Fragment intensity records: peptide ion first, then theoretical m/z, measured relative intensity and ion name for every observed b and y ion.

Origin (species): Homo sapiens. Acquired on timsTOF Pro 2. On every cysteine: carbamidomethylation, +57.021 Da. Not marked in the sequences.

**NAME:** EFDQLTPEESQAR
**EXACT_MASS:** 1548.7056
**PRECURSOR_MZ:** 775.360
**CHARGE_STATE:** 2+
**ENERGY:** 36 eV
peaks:
374.215 = 111 "y3"
461.247 = 107 "y4"
520.204 = 164 "b4"
590.289 = 284 "y5"
633.288 = 120 "b5"
719.332 = 182 "y6"
734.336 = 133 "b6"
816.385 = 999 "y7"
917.432 = 440 "y8"
1030.516 = 58 "y9"
1158.575 = 129 "y10"
1273.602 = 204 "y11"

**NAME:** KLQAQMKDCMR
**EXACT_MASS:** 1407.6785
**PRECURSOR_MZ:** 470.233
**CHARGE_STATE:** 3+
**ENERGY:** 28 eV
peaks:
306.159 = 186 "y2"
355.160 = 112 "y5^2"
370.245 = 129 "b3"
420.680 = 317 "y6^2"
441.282 = 55 "b4"
466.190 = 806 "y3"
472.255 = 317 "b8^2"
484.709 = 171 "y7^2"
520.228 = 305 "y8^2"
552.270 = 117 "b9^2"
569.341 = 166 "b5"
581.217 = 999 "y4"
584.257 = 62 "y9^2"
640.799 = 154 "y10^2"
700.381 = 121 "b6"
709.312 = 538 "y5"
840.352 = 169 "y6"
968.411 = 166 "y7"
1039.448 = 270 "y8"
1167.507 = 129 "y9"

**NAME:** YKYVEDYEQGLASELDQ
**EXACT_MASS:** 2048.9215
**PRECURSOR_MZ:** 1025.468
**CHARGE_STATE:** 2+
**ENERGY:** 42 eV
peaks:
262.103 = 344 "y2"
375.187 = 884 "y3"
455.229 = 786 "b3"
504.230 = 786 "y4"
554.297 = 180 "b4"
591.262 = 999 "y5"
662.299 = 475 "y6"
683.340 = 328 "b5"
775.383 = 213 "y7"
832.405 = 491 "y8"
960.463 = 197 "y9"
961.430 = 410 "b7"
1089.506 = 655 "y10"
1090.473 = 426 "b8"
1218.531 = 410 "b9"
1252.569 = 982 "y11"
1275.553 = 164 "b10"
1388.637 = 377 "b11"
1459.674 = 213 "b12"
1546.706 = 164 "b13"

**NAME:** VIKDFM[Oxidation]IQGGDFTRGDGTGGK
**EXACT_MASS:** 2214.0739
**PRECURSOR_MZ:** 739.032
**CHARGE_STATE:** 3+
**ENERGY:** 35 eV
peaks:
261.156 = 152 "y3"
362.203 = 522 "y4"
374.191 = 873 "y8^2"
419.225 = 999 "y5"
553.289 = 304 "b10^2"
584.273 = 430 "y12^2"
610.803 = 642 "b11^2"
733.355 = 430 "y15^2"
734.861 = 185 "b13^2"
747.374 = 284 "y8"
750.385 = 93 "b6"
848.422 = 900 "y9"
1058.510 = 251 "y20^2"
1220.598 = 384 "b11"

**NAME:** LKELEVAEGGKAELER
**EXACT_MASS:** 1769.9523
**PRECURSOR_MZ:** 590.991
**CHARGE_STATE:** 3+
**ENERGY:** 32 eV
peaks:
242.186 = 73 "b2"
371.229 = 255 "b3"
373.214 = 364 "y6^2"
417.246 = 208 "y3"
430.235 = 572 "y8^2"
456.755 = 135 "b8^2"
484.313 = 125 "b4"
494.757 = 640 "y9^2"
530.275 = 661 "y10^2"
546.288 = 567 "y4"
579.809 = 609 "y11^2"
613.343 = 140 "b12^2"
613.356 = 68 "b5"
617.325 = 999 "y5"
644.331 = 323 "y12^2"
700.873 = 265 "y13^2"
712.424 = 291 "b6"
745.420 = 525 "y6"
765.394 = 187 "y14^2"
798.928 = 203 "b15^2"
802.442 = 557 "y7"
829.441 = 130 "y15^2"
859.463 = 572 "y8"
912.504 = 62 "b8"
988.506 = 375 "y9"
1026.547 = 203 "b10"
1059.543 = 401 "y10"
1158.611 = 130 "y11"
1287.654 = 114 "y12"
1400.738 = 62 "y13"

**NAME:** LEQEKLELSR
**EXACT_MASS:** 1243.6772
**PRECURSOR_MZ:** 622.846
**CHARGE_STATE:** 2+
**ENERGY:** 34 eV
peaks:
262.151 = 999 "y2"
371.193 = 85 "b3"
500.235 = 85 "b4"
504.278 = 406 "y4"
617.362 = 339 "y5"
628.330 = 237 "b5"
745.457 = 85 "y6"
870.457 = 186 "b7"
874.499 = 245 "y7"
1002.558 = 372 "y8"
1070.573 = 85 "b9"

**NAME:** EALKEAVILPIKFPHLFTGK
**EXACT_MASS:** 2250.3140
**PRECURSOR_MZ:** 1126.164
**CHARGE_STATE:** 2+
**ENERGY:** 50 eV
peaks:
201.087 = 330 "b2"
314.171 = 999 "b3"
452.250 = 95 "y4"
571.309 = 419 "b5"
642.346 = 301 "b6"
702.393 = 81 "y6"
741.414 = 206 "b7"
799.446 = 184 "y7"
854.498 = 154 "b8"
946.515 = 184 "y8"
967.582 = 220 "b9"
1074.609 = 169 "y9"
1284.746 = 433 "y11"
1305.814 = 441 "b12"
1549.935 = 287 "b14"

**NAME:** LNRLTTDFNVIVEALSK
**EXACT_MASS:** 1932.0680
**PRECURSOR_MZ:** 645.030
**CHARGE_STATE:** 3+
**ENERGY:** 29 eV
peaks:
418.266 = 252 "y4"
429.768 = 999 "y8^2"
481.259 = 680 "b8^2"
538.280 = 680 "b9^2"
547.309 = 121 "y5"
587.814 = 472 "b10^2"
646.377 = 758 "y6"
693.891 = 714 "b12^2"
699.415 = 406 "b6"
759.461 = 659 "y7"
814.442 = 230 "b7"
858.529 = 329 "y8"
961.510 = 252 "b8"
972.572 = 472 "y9"
1075.553 = 604 "b9"

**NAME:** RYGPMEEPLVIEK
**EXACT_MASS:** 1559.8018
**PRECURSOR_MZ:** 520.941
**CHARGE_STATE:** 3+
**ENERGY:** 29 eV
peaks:
276.155 = 785 "y2"
303.147 = 274 "b5^2"
349.726 = 690 "y6^2"
377.193 = 761 "b3"
389.239 = 155 "y3"
432.189 = 642 "b7^2"
474.246 = 274 "b4"
488.308 = 428 "y4"
601.392 = 131 "y5"
605.286 = 714 "b5"
698.445 = 856 "y6"
734.329 = 999 "b6"
827.487 = 119 "y7"
863.372 = 262 "b7"
956.530 = 500 "y8"

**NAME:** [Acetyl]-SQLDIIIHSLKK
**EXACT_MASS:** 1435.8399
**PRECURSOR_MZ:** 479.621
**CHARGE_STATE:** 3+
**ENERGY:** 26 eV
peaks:
419.779 = 563 "y7^2"
475.324 = 269 "y4"
476.321 = 999 "y8^2"
533.835 = 435 "y9^2"
590.377 = 833 "y10^2"
612.383 = 128 "y5"
725.467 = 781 "y6"
825.472 = 628 "b7"
838.551 = 474 "y7"

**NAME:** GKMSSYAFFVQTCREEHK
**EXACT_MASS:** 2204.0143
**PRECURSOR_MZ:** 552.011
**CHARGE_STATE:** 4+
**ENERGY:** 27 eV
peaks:
284.172 = 682 "y2"
413.214 = 275 "y3"
429.698 = 516 "y6^2"
480.222 = 833 "y7^2"
491.228 = 200 "b5"
544.251 = 691 "y8^2"
593.785 = 416 "y9^2"
654.292 = 608 "b6"
667.320 = 999 "y10^2"
725.329 = 799 "b7"
740.854 = 125 "y11^2"
858.389 = 566 "y6"
872.397 = 533 "b8"
901.420 = 216 "y14^2"
959.436 = 191 "y7"
1087.495 = 358 "y8"

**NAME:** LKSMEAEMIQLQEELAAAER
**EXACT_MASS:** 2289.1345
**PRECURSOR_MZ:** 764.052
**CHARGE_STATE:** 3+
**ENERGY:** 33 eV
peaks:
304.162 = 446 "y2"
329.218 = 194 "b3"
375.199 = 582 "y3"
446.236 = 999 "y4"
460.259 = 485 "b4"
460.714 = 650 "b8^2"
508.754 = 213 "y9^2"
517.256 = 407 "b9^2"
517.273 = 340 "y5"
581.286 = 223 "b10^2"
589.301 = 252 "b5"
630.357 = 456 "y6"
637.828 = 242 "b11^2"
660.339 = 107 "b6"
759.400 = 107 "y7"
888.442 = 242 "y8"
920.422 = 534 "b8"
1016.501 = 213 "y9"
1033.506 = 194 "b9"
1129.585 = 97 "y10"
1274.648 = 252 "b11"

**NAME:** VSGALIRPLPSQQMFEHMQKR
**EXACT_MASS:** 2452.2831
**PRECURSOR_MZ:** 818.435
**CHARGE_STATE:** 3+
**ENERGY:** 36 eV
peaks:
350.190 = 491 "y5^2"
414.711 = 166 "y6^2"
431.272 = 317 "y3"
488.245 = 325 "y7^2"
546.332 = 95 "b11^2"
553.765 = 79 "y8^2"
562.313 = 460 "y4"
610.362 = 79 "b12^2"
674.391 = 523 "b13^2"
681.824 = 460 "y10^2"
699.372 = 444 "y5"
739.911 = 246 "b14^2"
773.866 = 380 "y12^2"
794.488 = 285 "b8"
813.445 = 999 "b15^2"
828.414 = 87 "y6"
907.572 = 333 "b9"
946.496 = 285 "b17^2"
975.483 = 301 "y7"
1013.527 = 159 "y16^2"
1070.069 = 182 "y17^2"
1091.657 = 254 "b11"
1105.588 = 365 "y18^2"
1106.523 = 174 "y8"
1134.099 = 95 "y19^2"
1140.093 = 428 "b20^2"
1177.615 = 198 "y20^2"
1219.716 = 87 "b12"
1625.883 = 159 "b15"

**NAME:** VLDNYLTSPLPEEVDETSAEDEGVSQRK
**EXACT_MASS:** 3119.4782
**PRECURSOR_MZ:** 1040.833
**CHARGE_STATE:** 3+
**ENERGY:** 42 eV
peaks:
442.230 = 663 "b4"
559.775 = 106 "y10^2"
603.291 = 663 "y11^2"
605.293 = 451 "b5"
653.815 = 336 "y12^2"
718.377 = 768 "b6"
803.437 = 106 "y7"
819.425 = 106 "b7"
889.906 = 500 "y16^2"
906.457 = 355 "b8"
1002.953 = 346 "y18^2"
1047.506 = 259 "y9"
1108.022 = 999 "y20^2"
1151.538 = 682 "y21^2"
1202.062 = 317 "y22^2"
1258.604 = 480 "y23^2"
1306.623 = 202 "y12"
1340.135 = 211 "y24^2"
1397.157 = 250 "y25^2"
1454.670 = 336 "y26^2"